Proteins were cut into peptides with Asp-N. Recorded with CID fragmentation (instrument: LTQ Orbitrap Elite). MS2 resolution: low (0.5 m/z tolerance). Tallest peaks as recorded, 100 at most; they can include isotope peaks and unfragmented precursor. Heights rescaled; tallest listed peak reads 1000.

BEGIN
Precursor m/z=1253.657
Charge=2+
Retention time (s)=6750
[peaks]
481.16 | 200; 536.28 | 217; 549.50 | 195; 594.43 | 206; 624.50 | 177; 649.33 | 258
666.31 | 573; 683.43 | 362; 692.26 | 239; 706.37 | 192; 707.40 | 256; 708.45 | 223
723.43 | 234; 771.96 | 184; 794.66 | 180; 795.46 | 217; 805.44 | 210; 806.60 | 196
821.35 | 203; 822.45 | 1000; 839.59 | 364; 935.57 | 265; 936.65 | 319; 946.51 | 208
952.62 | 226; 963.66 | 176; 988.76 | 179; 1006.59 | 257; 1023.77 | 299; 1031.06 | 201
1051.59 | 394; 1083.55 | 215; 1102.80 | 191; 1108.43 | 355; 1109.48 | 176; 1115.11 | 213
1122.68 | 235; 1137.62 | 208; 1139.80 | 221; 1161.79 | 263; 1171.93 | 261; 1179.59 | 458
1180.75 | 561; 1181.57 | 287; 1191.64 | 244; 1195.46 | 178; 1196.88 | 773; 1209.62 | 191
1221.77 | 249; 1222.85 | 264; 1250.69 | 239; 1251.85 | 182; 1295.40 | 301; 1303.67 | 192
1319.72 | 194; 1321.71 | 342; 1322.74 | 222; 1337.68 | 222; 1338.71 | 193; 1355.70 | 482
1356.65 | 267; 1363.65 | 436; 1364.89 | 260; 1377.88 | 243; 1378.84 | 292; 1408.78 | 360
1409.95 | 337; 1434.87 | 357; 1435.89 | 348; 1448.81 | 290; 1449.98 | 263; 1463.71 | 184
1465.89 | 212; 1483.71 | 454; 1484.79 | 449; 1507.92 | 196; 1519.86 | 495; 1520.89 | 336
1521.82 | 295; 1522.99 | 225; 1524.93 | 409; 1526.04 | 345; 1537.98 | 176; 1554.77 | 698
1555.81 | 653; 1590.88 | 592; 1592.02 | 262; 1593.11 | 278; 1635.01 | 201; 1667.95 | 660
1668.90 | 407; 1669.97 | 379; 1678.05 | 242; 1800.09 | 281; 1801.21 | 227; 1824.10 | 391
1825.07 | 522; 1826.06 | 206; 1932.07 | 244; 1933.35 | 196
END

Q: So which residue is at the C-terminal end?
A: Alanine, symbol A.

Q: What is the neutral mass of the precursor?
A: 2505.299 Da. Working: subtract the proton mass 1.00728 from the m/z, then multiply by 2.

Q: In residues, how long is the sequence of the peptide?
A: It has 25 residues.

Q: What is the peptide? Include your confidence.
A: DLINNLGVIAKSGTKQFMEAAASGA
How sure: almost certain
Could also be: none close

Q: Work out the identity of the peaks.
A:
666.31 b6-NH3
683.43 b6
707.40 y8
723.43 b7-NH3
822.45 b8-NH3
839.59 b8
935.57 b9-NH3
952.62 b9
1006.59 b10-NH3
1023.77 b10
1139.80 y23 2+
1180.75 b23 2+
1221.77 b12-NH3
1250.69 y13-H2O
1251.85 y13-H2O iso1
1337.68 y14-H2O
1338.71 y14-H2O iso1
1355.70 y14
1356.65 y14 iso1
1378.84 b14-H2O
1483.71 y15
1484.79 y15 iso1
1507.92 b15-NH3
1524.93 b15
1526.04 b15 iso1
1554.77 y16
1555.81 y16 iso1
1635.01 b16-H2O
1667.95 y17
1668.90 y17 iso1
1800.09 b17
1801.21 b17 iso1
1824.10 y19
1825.07 y19 iso1